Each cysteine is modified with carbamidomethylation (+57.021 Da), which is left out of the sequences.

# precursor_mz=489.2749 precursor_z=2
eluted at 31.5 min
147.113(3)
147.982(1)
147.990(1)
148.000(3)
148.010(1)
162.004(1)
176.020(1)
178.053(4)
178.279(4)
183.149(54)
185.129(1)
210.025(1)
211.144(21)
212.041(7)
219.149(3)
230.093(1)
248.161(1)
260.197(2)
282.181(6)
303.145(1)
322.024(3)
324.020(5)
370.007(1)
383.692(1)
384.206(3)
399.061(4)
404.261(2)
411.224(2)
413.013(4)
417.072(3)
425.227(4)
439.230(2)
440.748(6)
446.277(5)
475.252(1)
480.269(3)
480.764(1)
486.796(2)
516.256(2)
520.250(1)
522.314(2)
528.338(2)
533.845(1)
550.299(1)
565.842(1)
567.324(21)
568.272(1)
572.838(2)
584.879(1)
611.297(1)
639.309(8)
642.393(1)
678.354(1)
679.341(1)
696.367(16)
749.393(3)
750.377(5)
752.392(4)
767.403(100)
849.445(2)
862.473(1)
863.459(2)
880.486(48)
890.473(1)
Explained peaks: 147.113 = y1, 248.161 = y2, 404.261 = y3, 567.324 = y4, 696.367 = y5, 767.403 = y6, 384.206 = y6^2+, 880.486 = y7, 440.748 = y7^2+, 211.144 = b2, 282.181 = b3, 411.224 = b4, 550.299 = y4-NH3, 678.354 = y5-H2O, 679.341 = y5-NH3, 749.393 = y6-H2O, 750.377 = y6-NH3, 862.473 = y7-H2O, 863.459 = y7-NH3, 183.149 = a2, 480.269 = parent-H2O^2+, 480.764 = parent-NH3^2+, 185.129 = internal-LA, 520.250 = internal-AEYR
Call: PLAEYRTK [very strong]
Chemical formula: C44H72N12O13
Monoisotopic mass: 976.5342 Da
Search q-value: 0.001

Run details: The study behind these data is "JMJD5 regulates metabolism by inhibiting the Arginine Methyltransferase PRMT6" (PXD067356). Organisms in this study: Homo sapiens and Mus musculus. Recorded for this sample: genotype: JMJD5 wild type. Proteins were cut into peptides with trypsin. Precursors were fragmented using HCD; instrument: Orbitrap Fusion Lumos.